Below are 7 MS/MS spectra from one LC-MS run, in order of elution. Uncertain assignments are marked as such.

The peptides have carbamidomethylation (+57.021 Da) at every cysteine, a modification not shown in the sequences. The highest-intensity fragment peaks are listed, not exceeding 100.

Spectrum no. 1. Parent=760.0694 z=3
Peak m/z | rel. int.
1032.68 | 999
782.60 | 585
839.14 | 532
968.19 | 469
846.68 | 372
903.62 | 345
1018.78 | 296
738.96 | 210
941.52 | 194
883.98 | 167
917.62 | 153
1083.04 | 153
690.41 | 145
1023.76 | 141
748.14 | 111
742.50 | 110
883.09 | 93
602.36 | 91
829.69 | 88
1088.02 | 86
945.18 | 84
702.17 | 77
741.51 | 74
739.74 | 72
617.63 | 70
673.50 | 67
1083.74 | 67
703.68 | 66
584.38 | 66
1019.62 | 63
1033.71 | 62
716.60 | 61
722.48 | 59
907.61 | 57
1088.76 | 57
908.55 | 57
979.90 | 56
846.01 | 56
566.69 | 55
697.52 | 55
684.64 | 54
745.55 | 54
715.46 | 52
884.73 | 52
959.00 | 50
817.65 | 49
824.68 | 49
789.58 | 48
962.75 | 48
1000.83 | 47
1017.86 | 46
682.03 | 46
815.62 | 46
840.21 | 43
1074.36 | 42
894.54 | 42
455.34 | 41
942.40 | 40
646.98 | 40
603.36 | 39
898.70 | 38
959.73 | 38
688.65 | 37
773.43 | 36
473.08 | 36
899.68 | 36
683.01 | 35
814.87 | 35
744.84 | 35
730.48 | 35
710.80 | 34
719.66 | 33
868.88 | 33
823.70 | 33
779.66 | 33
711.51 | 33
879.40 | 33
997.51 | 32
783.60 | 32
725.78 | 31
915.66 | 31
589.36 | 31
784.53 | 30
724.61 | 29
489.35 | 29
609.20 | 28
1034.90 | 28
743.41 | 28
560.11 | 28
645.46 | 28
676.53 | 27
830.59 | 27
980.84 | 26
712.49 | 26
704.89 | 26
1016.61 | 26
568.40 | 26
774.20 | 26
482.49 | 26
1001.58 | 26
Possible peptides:
1) LTEEEISNETVAHLTEIITK[+8.0142], 99%
Mass error: +1.4 ppm | Explained intensity: 41% | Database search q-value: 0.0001 | Source protein: Uncharacterized protein (NWMN_0141, A0A0H3KA49) | Organism: Staphylococcus aureus | Measured neutral mass: 2277.186 Da
Ions assigned: b5 at 602.36, b5+i at 603.36, y13^2 at 738.96, y14^2 at 782.60, y15^2 at 839.14, y16^2 at 903.62, y17^2 at 968.19, y18-18^2 at 1023.76, y18^2 at 1032.68, y19^2 at 1083.04

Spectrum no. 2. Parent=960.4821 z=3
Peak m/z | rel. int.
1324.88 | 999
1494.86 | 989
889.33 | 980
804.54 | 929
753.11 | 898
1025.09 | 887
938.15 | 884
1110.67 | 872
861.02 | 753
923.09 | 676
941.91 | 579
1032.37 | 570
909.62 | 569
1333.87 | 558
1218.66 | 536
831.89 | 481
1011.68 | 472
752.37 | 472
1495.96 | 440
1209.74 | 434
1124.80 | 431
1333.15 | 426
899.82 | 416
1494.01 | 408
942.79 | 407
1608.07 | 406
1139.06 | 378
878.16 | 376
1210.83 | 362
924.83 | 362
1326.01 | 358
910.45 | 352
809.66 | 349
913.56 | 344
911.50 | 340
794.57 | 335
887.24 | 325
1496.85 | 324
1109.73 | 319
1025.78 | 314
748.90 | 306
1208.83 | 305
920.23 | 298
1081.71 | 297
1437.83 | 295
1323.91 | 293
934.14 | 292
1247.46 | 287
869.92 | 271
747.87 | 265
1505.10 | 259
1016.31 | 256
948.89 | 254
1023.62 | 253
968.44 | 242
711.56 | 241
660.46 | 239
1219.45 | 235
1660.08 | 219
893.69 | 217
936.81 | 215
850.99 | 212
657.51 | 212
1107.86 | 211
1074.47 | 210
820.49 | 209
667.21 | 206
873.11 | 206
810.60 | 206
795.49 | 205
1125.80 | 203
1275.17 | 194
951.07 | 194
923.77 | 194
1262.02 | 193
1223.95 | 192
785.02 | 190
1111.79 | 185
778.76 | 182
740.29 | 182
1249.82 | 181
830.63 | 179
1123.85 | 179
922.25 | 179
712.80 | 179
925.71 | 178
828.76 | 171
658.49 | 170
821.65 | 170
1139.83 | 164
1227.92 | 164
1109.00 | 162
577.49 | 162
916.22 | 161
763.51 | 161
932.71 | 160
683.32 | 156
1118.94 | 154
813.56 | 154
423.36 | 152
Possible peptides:
1) LTGDSEEVHIDDLMTVITNK[+8.0142]YDNLK[+8.0142], 99%
Mass error: +0.1 ppm | Explained intensity: 25% | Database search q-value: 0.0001 | Source protein: Proline--tRNA ligase (proS, A6QGG3) | Organism: Staphylococcus aureus | Measured neutral mass: 2878.424 Da
Ions assigned: y5 at 660.46, b14^2 at 778.76, y13^2 at 785.02, b8-18 at 813.56, y23^3 at 889.33, y24^3 at 923.09, b9 at 968.44, y8 at 1011.68, y17^2 at 1025.09, b10 at 1081.71, b20^2 at 1110.67, y9 at 1124.80, y9+i at 1125.80, y19^2 at 1139.06, y10 at 1223.95, y21^2 at 1247.46, b22^2 at 1249.82, y11 at 1324.88, y11+i at 1326.01, y23^2 at 1333.15

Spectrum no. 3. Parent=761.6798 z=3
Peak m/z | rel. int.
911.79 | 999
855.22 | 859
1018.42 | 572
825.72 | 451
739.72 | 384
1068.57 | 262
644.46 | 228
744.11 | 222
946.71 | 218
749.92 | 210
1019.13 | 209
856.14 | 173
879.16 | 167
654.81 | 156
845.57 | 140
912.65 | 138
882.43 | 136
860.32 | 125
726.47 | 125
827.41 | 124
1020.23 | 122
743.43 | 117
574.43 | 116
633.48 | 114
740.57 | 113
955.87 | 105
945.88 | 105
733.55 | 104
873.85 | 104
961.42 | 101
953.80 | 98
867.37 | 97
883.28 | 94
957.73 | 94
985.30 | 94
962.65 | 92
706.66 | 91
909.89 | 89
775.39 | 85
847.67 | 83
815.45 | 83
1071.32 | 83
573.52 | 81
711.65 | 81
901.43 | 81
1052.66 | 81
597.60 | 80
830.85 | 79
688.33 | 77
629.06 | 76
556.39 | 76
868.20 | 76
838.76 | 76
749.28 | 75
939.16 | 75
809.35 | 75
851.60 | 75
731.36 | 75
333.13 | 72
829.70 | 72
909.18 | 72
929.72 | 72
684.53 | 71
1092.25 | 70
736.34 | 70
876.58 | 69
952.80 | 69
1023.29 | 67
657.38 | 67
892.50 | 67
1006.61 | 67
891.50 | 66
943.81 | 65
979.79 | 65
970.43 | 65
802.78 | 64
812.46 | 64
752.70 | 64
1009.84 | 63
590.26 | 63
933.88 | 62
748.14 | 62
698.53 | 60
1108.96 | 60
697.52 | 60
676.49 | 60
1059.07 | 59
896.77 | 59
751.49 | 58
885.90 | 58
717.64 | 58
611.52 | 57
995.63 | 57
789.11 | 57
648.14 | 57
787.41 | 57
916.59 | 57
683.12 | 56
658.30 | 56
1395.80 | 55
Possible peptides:
1) VTIEMPEEYMGDIMGDVTSR[+10.0083], 35%
Measured neutral mass: 2282.018 Da
Ions assigned: b5 at 574.43, y6 at 644.46, y13-18^2 at 733.55, y7 at 775.39, y15^2 at 855.22, a8 at 901.43, y16-18^2 at 911.79, b17^2 at 955.87, b18^2 at 1006.61

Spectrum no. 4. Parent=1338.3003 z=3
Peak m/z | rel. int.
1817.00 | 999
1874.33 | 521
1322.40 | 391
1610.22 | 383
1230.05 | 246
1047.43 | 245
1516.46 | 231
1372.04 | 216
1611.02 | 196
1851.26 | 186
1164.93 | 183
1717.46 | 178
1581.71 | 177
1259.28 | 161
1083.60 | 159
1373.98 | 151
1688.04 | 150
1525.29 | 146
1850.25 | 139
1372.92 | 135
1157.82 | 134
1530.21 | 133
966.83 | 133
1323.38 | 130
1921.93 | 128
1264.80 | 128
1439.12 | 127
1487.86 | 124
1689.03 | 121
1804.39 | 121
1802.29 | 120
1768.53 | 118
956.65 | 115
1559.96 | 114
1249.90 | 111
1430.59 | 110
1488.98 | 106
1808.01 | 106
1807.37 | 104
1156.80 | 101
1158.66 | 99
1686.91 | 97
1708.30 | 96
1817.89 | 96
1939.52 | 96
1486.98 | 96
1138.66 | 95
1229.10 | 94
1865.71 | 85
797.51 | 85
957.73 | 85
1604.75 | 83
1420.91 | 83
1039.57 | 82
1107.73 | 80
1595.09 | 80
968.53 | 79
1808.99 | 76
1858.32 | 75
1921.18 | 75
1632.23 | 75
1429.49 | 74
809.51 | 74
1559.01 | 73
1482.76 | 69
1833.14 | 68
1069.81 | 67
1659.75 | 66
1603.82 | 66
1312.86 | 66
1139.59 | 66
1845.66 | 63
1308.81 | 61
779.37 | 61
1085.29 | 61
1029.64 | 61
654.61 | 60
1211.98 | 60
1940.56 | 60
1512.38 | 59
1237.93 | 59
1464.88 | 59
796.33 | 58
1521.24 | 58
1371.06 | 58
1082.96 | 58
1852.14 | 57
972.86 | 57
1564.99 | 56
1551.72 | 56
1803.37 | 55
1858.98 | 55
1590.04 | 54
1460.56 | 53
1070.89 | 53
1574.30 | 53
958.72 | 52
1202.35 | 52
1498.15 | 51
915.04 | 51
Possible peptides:
1) HMNPCGVGIGDTIEQAFQHAYEADSQSIFGGIVALNR[+10.0083], 90%
Mass error: -2.0 ppm | Explained intensity: 18% | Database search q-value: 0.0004 | Source protein: Bifunctional purine biosynthesis protein PurH (purH, A6QFT1) | Organism: Staphylococcus aureus | Measured neutral mass: 4011.879 Da
Ions assigned: y9 at 956.65, y9+i at 957.73, b9 at 966.83, b19^2 at 1047.43, y10 at 1069.81, y10+i at 1070.89, b20^2 at 1082.96, b11 at 1138.66, b11+i at 1139.59, y11 at 1156.80, y13 at 1372.04, y13+i at 1372.92, b14-17 at 1464.88, y14 at 1486.98, y16 at 1686.91, y17-17 at 1833.14, y17 at 1850.25, y17+i at 1851.26, b35^2 at 1858.32, y18 at 1921.18

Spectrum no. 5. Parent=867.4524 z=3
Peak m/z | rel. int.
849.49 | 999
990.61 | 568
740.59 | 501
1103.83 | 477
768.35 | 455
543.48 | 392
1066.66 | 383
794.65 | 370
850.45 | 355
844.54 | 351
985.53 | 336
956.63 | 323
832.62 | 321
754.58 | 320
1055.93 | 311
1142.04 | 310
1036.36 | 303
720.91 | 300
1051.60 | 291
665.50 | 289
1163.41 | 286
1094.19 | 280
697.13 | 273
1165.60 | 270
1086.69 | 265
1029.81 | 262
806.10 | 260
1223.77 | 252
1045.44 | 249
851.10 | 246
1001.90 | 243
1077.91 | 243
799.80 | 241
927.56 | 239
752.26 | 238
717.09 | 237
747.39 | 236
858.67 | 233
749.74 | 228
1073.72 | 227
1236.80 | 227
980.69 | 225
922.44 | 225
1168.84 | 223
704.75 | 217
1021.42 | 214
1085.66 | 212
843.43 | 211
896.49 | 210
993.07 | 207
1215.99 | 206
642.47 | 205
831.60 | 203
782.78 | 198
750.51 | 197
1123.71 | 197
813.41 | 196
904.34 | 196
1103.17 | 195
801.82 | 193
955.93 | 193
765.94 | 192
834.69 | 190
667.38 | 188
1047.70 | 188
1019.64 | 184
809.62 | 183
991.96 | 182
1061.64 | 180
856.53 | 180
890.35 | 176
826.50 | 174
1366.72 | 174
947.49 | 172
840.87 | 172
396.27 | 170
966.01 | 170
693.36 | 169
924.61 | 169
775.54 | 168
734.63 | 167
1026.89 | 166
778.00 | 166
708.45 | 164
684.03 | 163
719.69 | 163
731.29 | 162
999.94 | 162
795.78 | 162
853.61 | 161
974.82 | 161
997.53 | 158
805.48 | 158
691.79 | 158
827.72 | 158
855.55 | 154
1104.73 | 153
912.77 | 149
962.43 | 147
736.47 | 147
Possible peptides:
1) EIADNADNVLLDTIIENGFFIQK[+8.0142], 55%
Measured neutral mass: 2599.335 Da
Ions assigned: y3 at 396.27, y4 or b5 at 543.48, b12^2 at 642.47, y12^2 at 717.09, b14-18^2 at 740.59, b14^2 at 749.74, b15^2 at 806.10, b8-17 at 826.50, b8 at 843.43, b9-18 at 924.61, y8 at 990.61, y18^2 or b19^2 at 1029.81, b10 at 1055.93, y19^2 or y9-17 at 1086.69, b20^2 at 1103.17, y9 at 1103.83, y9+i at 1104.73, b11 at 1168.84, b22^2 at 1223.77

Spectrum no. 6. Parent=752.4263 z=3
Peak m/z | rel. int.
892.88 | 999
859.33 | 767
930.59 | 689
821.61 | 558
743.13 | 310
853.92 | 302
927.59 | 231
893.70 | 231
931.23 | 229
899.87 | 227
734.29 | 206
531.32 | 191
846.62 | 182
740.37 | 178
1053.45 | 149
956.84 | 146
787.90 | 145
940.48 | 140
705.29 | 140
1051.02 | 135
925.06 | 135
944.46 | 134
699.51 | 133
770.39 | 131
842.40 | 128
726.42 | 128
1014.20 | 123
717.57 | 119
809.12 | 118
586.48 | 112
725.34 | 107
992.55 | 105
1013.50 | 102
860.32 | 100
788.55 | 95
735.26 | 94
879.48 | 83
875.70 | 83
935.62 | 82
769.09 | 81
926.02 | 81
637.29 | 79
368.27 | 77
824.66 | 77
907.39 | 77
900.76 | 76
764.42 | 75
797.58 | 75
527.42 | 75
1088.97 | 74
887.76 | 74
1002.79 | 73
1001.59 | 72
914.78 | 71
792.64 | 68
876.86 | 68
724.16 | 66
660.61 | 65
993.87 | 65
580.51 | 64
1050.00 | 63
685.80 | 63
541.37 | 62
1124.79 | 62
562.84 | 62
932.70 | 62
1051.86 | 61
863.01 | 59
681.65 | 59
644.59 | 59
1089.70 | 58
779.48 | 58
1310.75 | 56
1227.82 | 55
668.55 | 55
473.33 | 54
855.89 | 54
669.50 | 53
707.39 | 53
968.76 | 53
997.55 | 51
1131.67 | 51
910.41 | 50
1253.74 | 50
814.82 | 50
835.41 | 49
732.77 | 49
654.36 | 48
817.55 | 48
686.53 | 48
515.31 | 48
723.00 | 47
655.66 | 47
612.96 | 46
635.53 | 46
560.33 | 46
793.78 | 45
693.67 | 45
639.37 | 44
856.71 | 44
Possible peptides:
1) AGACLIIAGLIAEGVTTIYNVK[+8.0142], 99%
Mass error: +3.7 ppm | Explained intensity: 23% | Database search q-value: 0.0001 | Source protein: UDP-N-acetylglucosamine 1-carboxyvinyltransferase 2 (murA2, P65456) | Organism: Staphylococcus aureus | Measured neutral mass: 2254.257 Da
Ions assigned: y3 at 368.27, y4 at 531.32, b6 at 586.48, b7 at 699.51, b15^2 at 705.29, y14^2 at 743.13, b8 at 770.39, y7 at 846.62, b18-18^2 at 853.92, y8-18 at 927.59, b19-18^2 at 935.62, b10 at 940.48, b19^2 at 944.46, b20-18^2 at 992.55, b21^2 at 1051.02, b11 at 1053.45, b12 at 1124.79, y10 at 1131.67, b13 at 1253.74, b14 at 1310.75

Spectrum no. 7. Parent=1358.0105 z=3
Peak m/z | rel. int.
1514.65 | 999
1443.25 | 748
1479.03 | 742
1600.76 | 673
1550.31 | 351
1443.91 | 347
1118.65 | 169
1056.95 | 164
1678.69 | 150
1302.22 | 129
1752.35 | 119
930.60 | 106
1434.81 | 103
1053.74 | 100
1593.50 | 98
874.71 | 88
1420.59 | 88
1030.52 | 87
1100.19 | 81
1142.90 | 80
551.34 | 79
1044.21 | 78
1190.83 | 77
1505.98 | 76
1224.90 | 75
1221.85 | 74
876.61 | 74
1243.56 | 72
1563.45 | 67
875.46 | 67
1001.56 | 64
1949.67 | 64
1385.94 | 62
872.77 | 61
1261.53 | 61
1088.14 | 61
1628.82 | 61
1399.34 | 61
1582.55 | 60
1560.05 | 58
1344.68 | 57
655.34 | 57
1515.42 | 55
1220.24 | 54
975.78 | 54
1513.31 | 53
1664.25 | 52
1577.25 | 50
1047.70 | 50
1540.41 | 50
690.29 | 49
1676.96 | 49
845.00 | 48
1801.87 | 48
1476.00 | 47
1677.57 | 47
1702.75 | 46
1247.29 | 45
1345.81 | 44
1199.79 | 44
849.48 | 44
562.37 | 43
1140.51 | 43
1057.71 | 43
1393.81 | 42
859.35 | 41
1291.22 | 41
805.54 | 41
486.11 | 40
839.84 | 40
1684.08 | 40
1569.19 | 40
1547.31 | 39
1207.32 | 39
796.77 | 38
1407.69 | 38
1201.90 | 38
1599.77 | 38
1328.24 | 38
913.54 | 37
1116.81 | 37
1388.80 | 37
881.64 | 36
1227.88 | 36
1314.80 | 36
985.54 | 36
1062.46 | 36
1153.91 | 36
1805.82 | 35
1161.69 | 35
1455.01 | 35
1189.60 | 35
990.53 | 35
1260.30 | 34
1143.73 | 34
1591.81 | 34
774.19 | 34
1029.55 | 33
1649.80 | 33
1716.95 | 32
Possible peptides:
1) ASAEMIDPDVAFVVDCSPANDVKGNQPLSGELGKGTLIR selected as M+1, 25%
2) QEHGLDMIVIDYLQLIQGSGSRASDNRQQEVSEISR, 5%
Measured neutral mass: 4071.010 Da (M+1 peak)
Ions assigned, taking the likeliest candidate: b9 at 930.60, b10 at 1029.55, y32^3 at 1118.65, b25^2 at 1302.22, b29^2 at 1514.65, y31^2 at 1628.82, b32^2 at 1664.25, y32^2 at 1677.57, b16-18 at 1702.75

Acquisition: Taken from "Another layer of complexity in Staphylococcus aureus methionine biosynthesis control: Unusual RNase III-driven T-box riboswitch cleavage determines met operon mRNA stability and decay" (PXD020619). Sampled organism(s): Staphylococcus aureus subsp. aureus str. Newman. Protease for the digest: trypsin. Spectra were acquired by CID fragmentation. Fragment masses are of low resolution, good to about 0.5 m/z.